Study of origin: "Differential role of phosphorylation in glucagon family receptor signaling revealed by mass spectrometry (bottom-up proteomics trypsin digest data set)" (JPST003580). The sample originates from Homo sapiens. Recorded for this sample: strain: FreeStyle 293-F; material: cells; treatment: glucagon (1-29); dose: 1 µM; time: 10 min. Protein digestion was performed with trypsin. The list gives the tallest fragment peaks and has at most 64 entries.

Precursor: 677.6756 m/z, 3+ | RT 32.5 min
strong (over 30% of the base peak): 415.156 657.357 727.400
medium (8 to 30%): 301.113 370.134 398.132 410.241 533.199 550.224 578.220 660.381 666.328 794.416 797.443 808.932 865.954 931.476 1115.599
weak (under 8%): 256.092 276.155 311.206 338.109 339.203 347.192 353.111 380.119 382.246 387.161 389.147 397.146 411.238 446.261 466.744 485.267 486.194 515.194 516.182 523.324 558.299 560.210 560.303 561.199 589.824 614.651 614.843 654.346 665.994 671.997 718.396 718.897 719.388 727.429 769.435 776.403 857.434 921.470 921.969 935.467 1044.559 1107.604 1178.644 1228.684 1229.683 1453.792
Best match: (+57.02)-DQNYPGAIAIHHPNVAEK
Confidence in the match: fair, 65%
Other candidates: D(+57.02)QNYPGAIAIHHPNVAEK - speculative, 5%
The doubt is over which residue is modified.
Marked peaks (top candidate):
727.400: y14^2+
415.156: b3
657.357: y6
578.220: b4
301.113: b2
865.954: y16^2+
398.132: b3-NH3
808.932: y15^2+
931.476: y8
794.416: y7
1115.599: y10
410.241: PGAIA internal
550.224: a4
523.324: PGAIAI internal
614.843: y11^2+
776.403: y7-H2O
558.299: y10^2+
1044.559: y9
347.192: y3
857.434: y16-NH3^2+
397.146: b3-H2O
561.199: b4-NH3
718.897: y14-H2O^2+ isotope
921.969: y17-NH3^2+ isotope
446.261: y4
339.203: PGAI internal
387.161: a3
718.396: y14-H2O^2+
671.997: precursor-NH3^3+
560.210: b4-H2O
1453.792: y14
1229.683: y11 isotope
921.470: y17-NH3^2+
1228.684: y11
276.155: y2
560.303: y5